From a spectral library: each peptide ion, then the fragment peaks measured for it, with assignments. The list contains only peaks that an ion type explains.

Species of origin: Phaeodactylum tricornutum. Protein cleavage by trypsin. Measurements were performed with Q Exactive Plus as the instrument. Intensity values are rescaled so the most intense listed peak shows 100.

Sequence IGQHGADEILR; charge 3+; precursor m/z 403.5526
[910.471,6] y8
[773.412,21] y7
[716.389,4] y6
[645.358,4] y5
[548.281,4] y10(2+)
[530.330,7] y4
[511.258,3] y9-17(2+)
[455.740,18] y8(2+)
[401.287,5] y3
[323.144,3] int GQH
[288.202,7] y2
[195.088,4] int HG
[186.087,3] int GQ
[175.119,19] y1
[158.092,3] y1-17
[143.118,3] a2
[129.066,3] int GA
[112.087,3] immonium R-17
[110.071,36] immonium H
[102.055,5] immonium E
[101.071,3] immonium Q
[88.040,2] immonium D
[86.097,100] immonium L/I
[84.045,8] immonium E-18
P(correct): 99%

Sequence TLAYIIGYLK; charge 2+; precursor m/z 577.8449
[940.546,18] y8
[869.511,8] y7
[706.448,8] y6
[593.365,12] y5
[480.281,13] y4
[447.260,4] int YIIG
[423.258,5] y3
[348.191,6] int LAY
[334.175,8] int IGY
[286.175,10] b3
[260.196,6] y2
[235.107,7] int AY
[221.091,5] int GY
[215.138,35] b2
[207.112,4] int AY-28
[187.143,100] a2
[185.128,4] int LA
[157.133,4] int LA-28
[147.112,7] y1
[136.075,21] immonium Y
[130.086,5] y1-17
[129.102,11] y1-18
[86.097,63] immonium L/I
[84.081,6] immonium K-17
P(correct): 99%